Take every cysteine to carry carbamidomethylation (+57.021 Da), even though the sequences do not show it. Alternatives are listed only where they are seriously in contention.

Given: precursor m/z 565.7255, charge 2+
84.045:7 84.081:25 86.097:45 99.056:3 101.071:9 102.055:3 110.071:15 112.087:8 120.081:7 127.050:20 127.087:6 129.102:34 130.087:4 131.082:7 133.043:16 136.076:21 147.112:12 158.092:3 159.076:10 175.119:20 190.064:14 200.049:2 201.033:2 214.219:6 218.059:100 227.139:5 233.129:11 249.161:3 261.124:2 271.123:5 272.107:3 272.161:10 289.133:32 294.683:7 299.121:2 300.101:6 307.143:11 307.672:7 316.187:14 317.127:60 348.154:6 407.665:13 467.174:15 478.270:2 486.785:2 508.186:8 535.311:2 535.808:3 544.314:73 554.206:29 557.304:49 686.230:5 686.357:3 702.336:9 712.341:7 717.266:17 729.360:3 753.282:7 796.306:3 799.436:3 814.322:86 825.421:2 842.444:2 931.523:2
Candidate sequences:
1. CGVPYSCCK, probability 99%
Chemical formula: C45H71N13O15S3
Monoisotopic mass: 1129.4355 Da
Mass error: +0.9 ppm
Share of listed intensity explained: 56%
Protein's organism: Dreissena polymorpha
Neutral mass: 1129.436 Da
Labelled peaks:
84.045 7 unassigned
84.081 25 immonium K-NH3
86.097 45 unassigned
99.056 3 unassigned
101.071 9 unassigned
102.055 3 unassigned
110.071 15 unassigned
112.087 8 unassigned
120.081 7 unassigned
127.050 20 unassigned
127.087 6 unassigned
129.102 34 y1-H2O
130.087 4 y1-NH3
131.082 7 unassigned
133.043 16 a1
136.076 21 immonium Y
147.112 12 y1
158.092 3 unassigned
159.076 10 unassigned
175.119 20 unassigned
190.064 14 a2
200.049 2 b2-H2O
201.033 2 unassigned
214.219 6 unassigned
218.059 100 b2
227.139 5 unassigned
233.129 11 internal PY-CO
249.161 3 unassigned
261.124 2 internal PY
271.123 5 unassigned
272.107 3 unassigned
272.161 10 unassigned
289.133 32 a3
294.683 7 unassigned
299.121 2 b3-H2O
300.101 6 unassigned
307.143 11 y2
307.672 7 unassigned
316.187 14 unassigned
317.127 60 b3
348.154 6 internal PYS
407.665 13 y6²⁺
467.174 15 y3
478.270 2 unassigned
486.785 2 unassigned
508.186 8 internal PYSC
535.311 2 unassigned
535.808 3 unassigned
544.314 73 unassigned
554.206 29 y4
557.304 49 unassigned
686.230 5 unassigned
686.357 3 unassigned
702.336 9 unassigned
712.341 7 unassigned
717.266 17 y5
729.360 3 unassigned
753.282 7 unassigned
796.306 3 y6-H2O
799.436 3 unassigned
814.322 86 y6
825.421 2 unassigned
842.444 2 unassigned
931.523 2 unassigned

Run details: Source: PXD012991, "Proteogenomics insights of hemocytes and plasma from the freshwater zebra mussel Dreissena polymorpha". The material is from Dreissena polymorpha. The protease used was trypsin. The mass spectrometer was Q Exactive.